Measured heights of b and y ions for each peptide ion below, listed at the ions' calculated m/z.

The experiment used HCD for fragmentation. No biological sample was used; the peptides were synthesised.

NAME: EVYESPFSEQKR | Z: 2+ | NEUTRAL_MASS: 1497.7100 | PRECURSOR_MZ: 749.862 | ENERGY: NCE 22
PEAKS
175.119 / 9 y_1; 229.118 / 22 b_2; 392.182 / 9 b_3; 431.272 / 5 y_3;
446.238 / 7 y_7^2+; 489.754 / 15 y_8^2+; 521.224 / 16 b_4; 554.275 / 10 y_9^2+;
560.315 / 4 y_4; 608.256 / 15 b_5; 635.807 / 100 y_10^2+; 647.347 / 7 y_5;
685.341 / 13 y_11^2+; 794.416 / 5 y_6; 891.468 / 96 y_7; 978.500 / 60 y_8;
1107.543 / 31 y_9; 1270.606 / 21 y_10
//

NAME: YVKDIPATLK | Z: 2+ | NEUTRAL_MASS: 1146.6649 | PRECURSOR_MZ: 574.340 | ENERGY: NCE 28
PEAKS
147.113 / 13 y_1; 260.197 / 8 y_2; 263.139 / 20 b_2; 361.245 / 5 y_3;
391.234 / 2 b_3; 394.221 / 1 b_7^2+; 432.282 / 2 y_4; 443.274 / 100 y_8^2+;
444.745 / 1 b_8^2+; 492.808 / 22 y_9^2+; 506.261 / 12 b_4; 529.334 / 39 y_5;
619.345 / 10 b_5; 642.419 / 21 y_6; 757.445 / 58 y_7; 787.435 / 2 b_7;
885.540 / 82 y_8; 888.483 / 8 b_8; 984.609 / 5 y_9; 1001.567 / 5 b_9
//

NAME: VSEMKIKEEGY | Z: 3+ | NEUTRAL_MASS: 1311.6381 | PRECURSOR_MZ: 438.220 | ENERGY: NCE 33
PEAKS
182.081 / 99 y_1; 187.108 / 18 b_2; 239.103 / 59 y_2; 316.150 / 4 b_3;
368.145 / 5 y_3; 433.735 / 16 y_7^2+; 447.191 / 1 b_4; 497.188 / 5 y_4;
499.255 / 44 y_8^2+; 563.776 / 8 y_9^2+; 566.289 / 2 b_10^2+; 575.286 / 4 b_5;
607.292 / 100 y_10^2+; 625.283 / 45 y_5; 688.370 / 1 b_6; 738.367 / 40 y_6;
866.462 / 32 y_7; 997.502 / 21 y_8; 1126.545 / 1 y_9
//

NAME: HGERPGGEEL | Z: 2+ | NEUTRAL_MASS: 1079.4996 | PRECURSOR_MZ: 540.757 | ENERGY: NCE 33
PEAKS
132.102 / 7 y_1; 195.088 / 14 b_2; 261.145 / 1 y_2; 317.656 / 1 b_6^2+;
324.130 / 3 b_3; 346.167 / 2 b_7^2+; 410.688 / 15 b_8^2+; 475.210 / 40 b_9^2+;
480.231 / 7 b_4; 601.283 / 8 y_6; 634.306 / 1 b_6; 691.327 / 2 b_7;
757.384 / 6 y_7; 820.370 / 11 b_8; 886.427 / 17 y_8; 943.448 / 100 y_9;
949.412 / 10 b_9
//

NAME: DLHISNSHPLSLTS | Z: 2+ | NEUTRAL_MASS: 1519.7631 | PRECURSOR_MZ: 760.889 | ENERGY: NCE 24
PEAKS
106.050 / 13 y_1; 207.098 / 16 y_2; 229.118 / 17 b_2; 366.177 / 92 b_3;
479.261 / 57 b_4; 557.786 / 46 b_10^2+; 566.293 / 11 b_5; 601.302 / 50 b_11^2+;
617.350 / 83 y_6; 646.833 / 94 y_12^2+; 657.844 / 70 b_12^2+; 680.336 / 9 b_6;
703.375 / 42 y_13^2+; 708.367 / 100 b_13^2+; 767.368 / 11 b_7; 841.441 / 10 y_8;
904.427 / 44 b_8; 1042.516 / 65 y_10; 1114.564 / 14 b_10; 1155.600 / 33 y_11
//

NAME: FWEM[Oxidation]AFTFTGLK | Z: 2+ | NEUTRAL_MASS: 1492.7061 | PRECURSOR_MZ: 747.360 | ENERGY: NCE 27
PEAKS
147.113 / 7 y_1; 260.197 / 2 y_2; 317.218 / 9 y_3; 334.155 / 65 b_2;
418.266 / 12 y_4; 463.198 / 15 b_3; 516.265 / 1 y_9^2+; 565.334 / 12 y_5;
580.786 / 7 y_10^2+; 610.233 / 7 b_4; 666.382 / 28 y_6; 673.826 / 23 y_11^2+;
681.270 / 8 b_5; 813.451 / 40 y_7; 828.339 / 3 b_6; 884.488 / 40 y_8;
929.386 / 1 b_7; 1031.523 / 48 y_9; 1160.566 / 100 y_10; 1346.645 / 3 y_11;
1347.608 / 1 b_11
//

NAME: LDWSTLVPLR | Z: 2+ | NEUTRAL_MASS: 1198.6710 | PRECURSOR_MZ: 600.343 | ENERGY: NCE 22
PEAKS
175.119 / 3 y_1; 229.118 / 19 b_2; 288.203 / 1 y_2; 349.732 / 1 y_6^2+;
385.256 / 100 y_3; 393.248 / 1 y_7^2+; 415.198 / 21 b_3; 484.324 / 62 y_4;
486.287 / 44 y_8^2+; 502.230 / 13 b_4; 543.801 / 1 y_9^2+; 597.408 / 43 y_5;
603.277 / 9 b_5; 698.456 / 39 y_6; 716.361 / 17 b_6; 785.488 / 45 y_7;
815.430 / 18 b_7; 912.483 / 1 b_8; 971.567 / 17 y_8; 1025.567 / 1 b_9;
1086.594 / 7 y_9
//

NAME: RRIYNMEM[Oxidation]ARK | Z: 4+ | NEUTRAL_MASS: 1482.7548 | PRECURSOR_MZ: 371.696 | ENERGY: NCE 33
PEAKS
147.113 / 9 y_1; 157.108 / 5 b_2^2+; 295.182 / 10 b_4^2+; 303.214 / 5 y_2;
352.204 / 100 b_5^2+; 374.251 / 12 y_3; 417.724 / 15 b_6^2+; 482.245 / 14 b_7^2+;
521.286 / 6 y_4; 589.357 / 3 b_4; 650.329 / 4 y_5; 703.400 / 5 b_5
//

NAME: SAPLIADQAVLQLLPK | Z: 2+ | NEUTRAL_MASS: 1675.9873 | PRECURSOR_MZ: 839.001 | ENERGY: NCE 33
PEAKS
147.113 / 8 y_1; 159.076 / 4 b_2; 244.166 / 100 y_2; 256.129 / 40 b_3;
357.250 / 21 y_3; 369.213 / 45 b_4; 470.334 / 12 y_4; 482.297 / 17 b_5;
553.334 / 4 b_6; 654.898 / 2 y_12^2+; 668.361 / 1 b_7; 711.476 / 20 y_6;
759.966 / 36 y_14^2+; 796.420 / 2 b_8; 810.545 / 17 y_7; 867.457 / 5 b_9;
881.582 / 20 y_8; 966.525 / 4 b_10; 1009.640 / 18 y_9; 1079.609 / 1 b_11;
1124.667 / 36 y_10; 1195.704 / 81 y_11; 1207.668 / 1 b_12; 1308.789 / 33 y_12;
1320.752 / 2 b_13; 1421.873 / 6 y_13; 1518.925 / 3 y_14
//

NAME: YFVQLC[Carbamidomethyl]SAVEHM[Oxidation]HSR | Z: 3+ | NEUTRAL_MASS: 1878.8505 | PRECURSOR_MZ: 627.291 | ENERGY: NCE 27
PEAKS
175.119 / 12 y_1; 311.139 / 40 b_2; 410.207 / 9 b_3; 535.246 / 6 y_9^2+;
615.261 / 32 y_10^2+; 671.803 / 52 y_11^2+; 683.304 / 7 y_5; 735.832 / 56 y_12^2+;
785.367 / 100 y_13^2+; 858.901 / 12 y_14^2+
//

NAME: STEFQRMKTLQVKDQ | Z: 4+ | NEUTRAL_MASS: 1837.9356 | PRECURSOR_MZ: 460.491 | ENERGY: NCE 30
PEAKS
147.076 / 37 y_1; 189.087 / 27 b_2; 245.137 / 1 y_4^2+; 262.103 / 16 y_2;
309.166 / 3 y_5^2+; 365.708 / 2 y_6^2+; 390.198 / 24 y_3; 416.236 / 5 y_10^3+;
458.922 / 5 y_11^3+; 480.280 / 2 y_8^2+; 489.267 / 33 y_4; 507.945 / 44 y_12^3+;
550.959 / 100 y_13^3+; 555.274 / 3 b_9^2+; 564.963 / 2 b_14^3+; 584.642 / 56 y_14^3+;
617.325 / 25 y_5; 623.850 / 4 y_10^2+; 687.880 / 7 y_11^2+; 730.409 / 10 y_6;
761.414 / 12 y_12^2+; 825.935 / 2 y_13^2+; 831.457 / 9 y_7
//

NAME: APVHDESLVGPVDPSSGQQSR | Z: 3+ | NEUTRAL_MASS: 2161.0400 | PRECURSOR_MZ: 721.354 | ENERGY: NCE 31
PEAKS
169.097 / 7 b_2; 175.119 / 8 y_1; 262.151 / 3 y_2; 268.166 / 2 b_3;
390.210 / 3 y_3; 405.224 / 4 b_4; 423.707 / 38 y_8^2+; 481.220 / 10 y_9^2+;
503.254 / 3 b_10^2+; 518.268 / 4 y_4; 520.251 / 4 b_5; 551.780 / 4 b_11^2+;
575.290 / 11 y_5; 579.281 / 15 y_11^2+; 607.792 / 9 y_12^2+; 649.294 / 5 b_6;
662.322 / 15 y_6; 736.326 / 7 b_7; 749.354 / 18 y_7; 846.406 / 100 y_8;
849.410 / 21 b_8; 948.479 / 33 b_9; 961.433 / 33 y_9; 1005.500 / 27 b_10;
1060.502 / 6 y_10; 1102.553 / 3 b_11; 1157.555 / 3 y_11; 1201.621 / 2 b_12;
1214.576 / 6 y_12; 1316.648 / 7 b_13
//

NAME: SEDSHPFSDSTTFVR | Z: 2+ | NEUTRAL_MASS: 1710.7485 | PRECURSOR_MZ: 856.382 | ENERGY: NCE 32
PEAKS
175.119 / 5 y_1; 217.082 / 2 b_2; 274.187 / 1 y_2; 332.109 / 2 b_3;
419.141 / 2 b_4; 421.256 / 1 y_3; 522.303 / 1 y_4; 556.200 / 17 b_5;
578.785 / 4 y_10^2+; 623.351 / 1 y_5; 647.315 / 5 y_11^2+; 653.253 / 1 b_6;
690.831 / 3 y_12^2+; 710.383 / 14 y_6; 748.344 / 3 y_13^2+; 800.321 / 1 b_7;
812.866 / 1 y_14^2+; 825.410 / 3 y_7; 887.353 / 1 b_8; 912.442 / 9 y_8;
1002.380 / 2 b_9; 1059.510 / 8 y_9; 1089.412 / 1 b_10; 1156.563 / 100 y_10;
1190.460 / 1 b_11; 1291.507 / 1 b_12; 1293.622 / 2 y_11; 1380.654 / 1 y_12;
1438.576 / 1 b_13; 1495.681 / 1 y_13; 1537.644 / 1 b_14
//

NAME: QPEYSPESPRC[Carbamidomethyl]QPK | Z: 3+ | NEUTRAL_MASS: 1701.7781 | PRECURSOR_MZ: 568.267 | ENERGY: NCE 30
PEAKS
147.113 / 3 y_1; 244.166 / 12 y_2; 393.208 / 1 y_6^2+; 436.724 / 21 y_7^2+;
501.245 / 4 y_8^2+; 532.255 / 3 y_4; 549.772 / 100 y_9^2+; 593.288 / 84 y_10^2+;
674.819 / 30 y_11^2+; 739.341 / 29 y_12^2+; 778.844 / 6 b_13^2+; 785.409 / 6 y_6;
787.867 / 3 y_13^2+; 872.441 / 6 y_7; 1001.483 / 2 y_8; 1098.536 / 4 y_9;
1185.568 / 1 y_10
//